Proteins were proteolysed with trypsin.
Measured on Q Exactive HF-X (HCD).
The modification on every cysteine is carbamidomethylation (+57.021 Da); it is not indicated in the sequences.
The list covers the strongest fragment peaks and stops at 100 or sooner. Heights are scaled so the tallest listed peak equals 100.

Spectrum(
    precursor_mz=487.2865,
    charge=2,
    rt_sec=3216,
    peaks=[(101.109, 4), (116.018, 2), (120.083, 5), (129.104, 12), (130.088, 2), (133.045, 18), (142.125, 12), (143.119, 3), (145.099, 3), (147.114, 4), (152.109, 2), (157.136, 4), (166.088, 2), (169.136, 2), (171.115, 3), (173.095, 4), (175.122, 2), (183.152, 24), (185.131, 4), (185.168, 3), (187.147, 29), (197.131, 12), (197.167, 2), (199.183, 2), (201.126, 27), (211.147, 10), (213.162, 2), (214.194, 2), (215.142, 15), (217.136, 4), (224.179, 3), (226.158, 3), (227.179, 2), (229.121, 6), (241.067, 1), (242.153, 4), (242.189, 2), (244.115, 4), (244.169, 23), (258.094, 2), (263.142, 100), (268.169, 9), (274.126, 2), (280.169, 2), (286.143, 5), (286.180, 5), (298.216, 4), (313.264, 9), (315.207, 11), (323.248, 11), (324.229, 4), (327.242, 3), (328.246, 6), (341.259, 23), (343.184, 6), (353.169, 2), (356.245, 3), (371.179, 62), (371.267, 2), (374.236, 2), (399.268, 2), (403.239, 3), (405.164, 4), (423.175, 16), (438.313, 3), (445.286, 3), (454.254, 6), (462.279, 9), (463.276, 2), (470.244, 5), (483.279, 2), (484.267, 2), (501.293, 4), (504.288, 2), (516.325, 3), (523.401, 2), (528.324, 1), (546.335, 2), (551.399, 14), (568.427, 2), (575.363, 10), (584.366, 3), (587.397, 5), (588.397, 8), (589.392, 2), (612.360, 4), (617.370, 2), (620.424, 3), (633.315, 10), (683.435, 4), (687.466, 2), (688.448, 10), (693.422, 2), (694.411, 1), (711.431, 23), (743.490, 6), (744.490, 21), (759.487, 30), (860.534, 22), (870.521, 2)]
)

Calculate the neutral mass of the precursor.
The value is 972.558 Da, the product of (m/z − 1.00728) and 2.

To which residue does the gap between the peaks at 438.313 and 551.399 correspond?
It works out to 113.086, which fits leucine or isoleucine (L/I) (residue mass 113.084).

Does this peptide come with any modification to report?
The answer is no.

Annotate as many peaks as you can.
263.14 y2, 371.18 int(PLC), 341.26 b3, 711.43 b6, 133.05 immonium C(cam), 423.18 y3, 551.40 b5, 323.25 b3-H2O, 633.32 y5, 211.15 b4-NH3++, 313.26 a3, 120.08 immonium F, 683.44 a6, 405.16 y3-H2O, 101.11 a1, 324.23 b3-NH3, 438.31 b4, 224.18 b2-H2O, 693.42 b6-H2O, 523.40 a5, 166.09 y1, 242.19 b2, 214.19 a2, 694.41 b6-NH3

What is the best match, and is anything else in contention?
KIVPLCPF
Confidence: confident, 99%

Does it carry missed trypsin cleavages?
Yes, 1: after K1.

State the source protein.
GNAT family N-acetyltransferase (RAK27_02420, A0AAW9K2H6, Carnobacterium maltaromaticum), residues 67 to 74.

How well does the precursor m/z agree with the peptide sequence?
Against the calculated m/z of 487.2806, the error is +12.1 ppm.